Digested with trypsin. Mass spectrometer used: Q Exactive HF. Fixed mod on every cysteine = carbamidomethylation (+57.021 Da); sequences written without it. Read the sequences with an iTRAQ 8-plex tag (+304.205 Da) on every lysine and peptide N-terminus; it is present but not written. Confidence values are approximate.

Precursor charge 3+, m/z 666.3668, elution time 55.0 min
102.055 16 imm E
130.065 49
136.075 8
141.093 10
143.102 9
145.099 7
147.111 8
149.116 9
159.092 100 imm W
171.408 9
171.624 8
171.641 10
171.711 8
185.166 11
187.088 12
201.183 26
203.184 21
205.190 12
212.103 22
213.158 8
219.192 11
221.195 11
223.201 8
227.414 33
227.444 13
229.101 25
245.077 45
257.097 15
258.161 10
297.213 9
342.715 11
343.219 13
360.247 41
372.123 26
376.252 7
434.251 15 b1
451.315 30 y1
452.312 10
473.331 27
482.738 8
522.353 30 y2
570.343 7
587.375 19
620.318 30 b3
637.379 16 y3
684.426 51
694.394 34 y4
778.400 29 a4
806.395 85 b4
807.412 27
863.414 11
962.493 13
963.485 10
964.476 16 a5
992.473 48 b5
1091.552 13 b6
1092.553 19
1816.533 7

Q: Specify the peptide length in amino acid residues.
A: Peptide length = 12 residues.

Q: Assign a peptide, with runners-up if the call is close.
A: EEGWWVVIGDAK (almost certain, 99%)

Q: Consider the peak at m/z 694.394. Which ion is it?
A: Peak at m/z 694.394, assigned y4: the last 4 residues (GDAK), charge 1+.

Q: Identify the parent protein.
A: U5 small nuclear ribonucleoprotein 200 kDa helicase (SNRNP200, A0A452FFG2), residues 2071 to 2082 (other genes whose proteins hold it: 2).

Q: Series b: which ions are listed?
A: b1, b3, b4, b5 and b6.